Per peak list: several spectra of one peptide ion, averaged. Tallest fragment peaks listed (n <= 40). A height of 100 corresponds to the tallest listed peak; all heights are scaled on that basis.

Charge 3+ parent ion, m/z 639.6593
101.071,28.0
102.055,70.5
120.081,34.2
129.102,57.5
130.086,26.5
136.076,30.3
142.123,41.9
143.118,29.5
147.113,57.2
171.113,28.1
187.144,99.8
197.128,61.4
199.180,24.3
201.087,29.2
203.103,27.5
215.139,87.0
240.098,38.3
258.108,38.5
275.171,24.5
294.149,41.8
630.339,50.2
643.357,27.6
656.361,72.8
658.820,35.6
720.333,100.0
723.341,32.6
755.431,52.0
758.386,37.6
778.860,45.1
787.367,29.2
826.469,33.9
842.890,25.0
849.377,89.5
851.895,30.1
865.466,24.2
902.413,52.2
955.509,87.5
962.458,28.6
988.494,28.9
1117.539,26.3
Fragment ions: imm. Q at 101.071, imm. E at 102.055, y1-H2O at 129.102, y1-NH3 at 130.086, y1 at 147.113, y2 at 275.171, b6 at 656.361, y6 at 720.333, b7 at 755.431, b8 at 826.469, y7 at 849.377, b9 at 955.509, y8 at 962.458
Peptide call: KDIDAIVAEIEGC[+57.0215]EVQK (0.99)
Elemental formula: C81H137N21O30S
Matched intensity: 41%
Backbone bonds with an ion: 8 of 16

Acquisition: The sample derives from Escherichia coli. Fragmentation was done with HCD.